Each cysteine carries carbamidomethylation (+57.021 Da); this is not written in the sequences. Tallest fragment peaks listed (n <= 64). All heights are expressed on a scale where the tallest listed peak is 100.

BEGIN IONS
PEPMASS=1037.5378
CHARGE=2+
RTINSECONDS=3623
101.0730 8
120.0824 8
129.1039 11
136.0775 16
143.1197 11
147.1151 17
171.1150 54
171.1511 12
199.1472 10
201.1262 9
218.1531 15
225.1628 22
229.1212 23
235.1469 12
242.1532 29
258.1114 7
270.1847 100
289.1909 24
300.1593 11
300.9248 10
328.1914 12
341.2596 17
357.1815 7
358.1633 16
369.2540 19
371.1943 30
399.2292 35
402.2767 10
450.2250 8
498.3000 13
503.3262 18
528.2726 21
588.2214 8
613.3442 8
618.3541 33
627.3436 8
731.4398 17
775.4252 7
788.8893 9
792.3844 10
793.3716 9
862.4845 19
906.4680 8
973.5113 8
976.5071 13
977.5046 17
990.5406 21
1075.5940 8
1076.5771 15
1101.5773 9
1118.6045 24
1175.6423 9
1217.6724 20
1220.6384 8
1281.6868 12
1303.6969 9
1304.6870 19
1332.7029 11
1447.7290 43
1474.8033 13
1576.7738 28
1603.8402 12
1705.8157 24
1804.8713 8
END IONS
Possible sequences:
1. VAVVEEN(+0.98)DVQQMIDTLAAK (prob. 0.99)
Calculated monoisotopic mass: 2073.0300 Da | Share of listed intensity explained: 65% | Cleavages seen: 17 of 18 | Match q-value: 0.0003 | Protein: Aldehyde-alcohol dehydrogenase (adhE, A0AAW9JXB7) | Location: 10-28 | Species: Carnobacterium maltaromaticum | Observed mass: 2073.061 Da
Fragment matches: {"147.1151": "y1 +K", "218.1531": "y2 +A", "289.1909": "y3 +A", "402.2767": "y4 +L", "503.3262": "y5 +T", "618.3541": "y6 +D", "731.4398": "y7 +I", "862.4845": "y8 +M", "990.5406": "y9 +Q", "1118.6045": "y10 +Q", "1217.6724": "y11 +V", "1332.7029": "y12 +D", "1447.7290": "y13 +N(+0.98)", "1576.7738": "y14 +E", "788.8893": "y14++", "1705.8157": "y15 +E", "171.1150": "b2 +VA", "270.1847": "b3 +V", "369.2540": "b4 +V", "498.3000": "b5 +E", "627.3436": "b6 +E", "129.1039": "y1-H2O", "201.1262": "y2-NH3", "973.5113": "y9-NH3", "1101.5773": "y10-NH3", "143.1197": "a2", "341.2596": "a4", "171.1511": "int(VV-CO)", "199.1472": "int(VV)", "229.1212": "int(VE)", "328.1914": "int(VVE)", "358.1633": "int(VEE)", "399.2292": "int(AVVE)", "101.0730": "imm. Q"}

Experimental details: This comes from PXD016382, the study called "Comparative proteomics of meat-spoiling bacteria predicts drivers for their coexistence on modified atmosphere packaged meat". Five meat-spoiling bacteria (Brochothrix thermosphacta and four lactic acid bacteria of the genera Carnobacterium and Leuconostoc) were grown in a meat simulation medium under constant aeration with air, 100% N2, 30% CO2/70% O2 or 30% CO2/70% N2. The study asks how oxygen and carbon dioxide reshape each species' proteome, using label-free quantitative proteomics of exponential-phase cells from triplicate cultures. Recorded for this sample: material: bacterial cells; medium: meat simulation medium; time: exponential growth phase. Peptides were produced with trypsin as the protease. Fragment spectra were generated by HCD and measured on Q Exactive HF-X.